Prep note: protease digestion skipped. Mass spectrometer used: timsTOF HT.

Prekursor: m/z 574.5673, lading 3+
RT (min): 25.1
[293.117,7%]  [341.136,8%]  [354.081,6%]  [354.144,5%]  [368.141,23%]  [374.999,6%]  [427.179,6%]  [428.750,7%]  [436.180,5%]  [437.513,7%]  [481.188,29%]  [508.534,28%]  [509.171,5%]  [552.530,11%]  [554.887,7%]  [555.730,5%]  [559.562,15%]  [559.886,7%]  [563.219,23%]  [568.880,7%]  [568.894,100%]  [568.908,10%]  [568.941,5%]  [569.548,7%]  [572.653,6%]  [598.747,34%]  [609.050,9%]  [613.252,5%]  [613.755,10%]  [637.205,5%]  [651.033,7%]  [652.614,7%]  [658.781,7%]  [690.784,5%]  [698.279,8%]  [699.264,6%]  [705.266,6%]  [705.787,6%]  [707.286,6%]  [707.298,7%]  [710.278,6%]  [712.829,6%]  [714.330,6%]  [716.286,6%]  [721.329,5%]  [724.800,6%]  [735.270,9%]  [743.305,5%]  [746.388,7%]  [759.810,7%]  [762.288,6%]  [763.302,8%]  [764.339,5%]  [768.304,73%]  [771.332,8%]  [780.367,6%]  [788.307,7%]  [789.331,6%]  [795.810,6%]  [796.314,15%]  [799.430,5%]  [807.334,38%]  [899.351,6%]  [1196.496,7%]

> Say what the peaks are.
m/z 563.219: y4
m/z 710.278: y5
m/z 807.334: y6
m/z 1196.496: y9
m/z 598.747: y9²⁺
m/z 724.800: y11²⁺
m/z 768.304: y12²⁺
m/z 293.117: y2-H2O
m/z 789.331: y6-H2O
m/z 568.894: parent-NH3³⁺

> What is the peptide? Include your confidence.
WSDHPEYPFHDEY - 0.99

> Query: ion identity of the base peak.
m/z 568.894 corresponds to parent-NH3³⁺, i.e. the whole peptide after loss of ammonia.

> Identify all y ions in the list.
y4, y5, y6, y9, y11 and y12.

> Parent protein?
Aldo-keto reductase family 1 member D1 (Akr1d1, Q8VCX1), residues 313 to 325.

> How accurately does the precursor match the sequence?
m/z (calc) = 574.5671; error = +0.4 ppm.